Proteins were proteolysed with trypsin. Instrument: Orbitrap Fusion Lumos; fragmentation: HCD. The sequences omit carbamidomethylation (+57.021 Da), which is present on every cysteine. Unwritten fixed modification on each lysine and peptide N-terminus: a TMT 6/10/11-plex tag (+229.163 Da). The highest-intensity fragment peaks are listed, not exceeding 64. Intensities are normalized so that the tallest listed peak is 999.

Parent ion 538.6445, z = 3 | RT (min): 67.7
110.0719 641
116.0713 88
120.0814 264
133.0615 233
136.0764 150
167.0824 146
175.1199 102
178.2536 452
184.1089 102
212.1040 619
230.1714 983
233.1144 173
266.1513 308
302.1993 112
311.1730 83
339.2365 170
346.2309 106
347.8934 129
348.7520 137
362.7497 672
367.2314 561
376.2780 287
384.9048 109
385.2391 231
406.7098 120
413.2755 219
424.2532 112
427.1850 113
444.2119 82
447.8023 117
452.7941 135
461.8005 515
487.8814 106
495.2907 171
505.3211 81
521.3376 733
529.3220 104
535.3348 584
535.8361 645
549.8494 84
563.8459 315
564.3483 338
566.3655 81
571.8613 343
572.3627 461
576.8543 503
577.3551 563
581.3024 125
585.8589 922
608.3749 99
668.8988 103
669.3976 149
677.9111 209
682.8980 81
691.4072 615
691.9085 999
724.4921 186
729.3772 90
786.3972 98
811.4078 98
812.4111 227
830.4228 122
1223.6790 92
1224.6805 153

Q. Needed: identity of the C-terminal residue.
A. Aspartate (D)

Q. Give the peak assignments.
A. 233.1144 y2 +VD, 444.2119 y4 +PN, 367.2314 b1 +H, 724.4921 b2 +K, 362.7497 b2++, 461.8005 b4++ +PT, 535.3348 b5++ +F, 585.8589 b6++ +T, 691.4072 b8++ +PN, 427.1850 y4-NH3, 452.7941 b4-H2O++, 576.8543 b6-H2O++, 682.8980 b8-NH3++, 339.2365 a1, 311.1730 internal PNV, 110.0719 H immonium, 120.0814 F immonium, 230.1714 whole tag, 535.8361 b5++ isotope, 577.3551 b6-H2O++ isotope, 691.9085 b8++ isotope

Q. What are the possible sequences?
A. HKPTFTPNVD
Reliability: 0.99

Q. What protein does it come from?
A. Large ribosomal subunit protein uL13 (rplM, B8FW04), residues 40 to 49.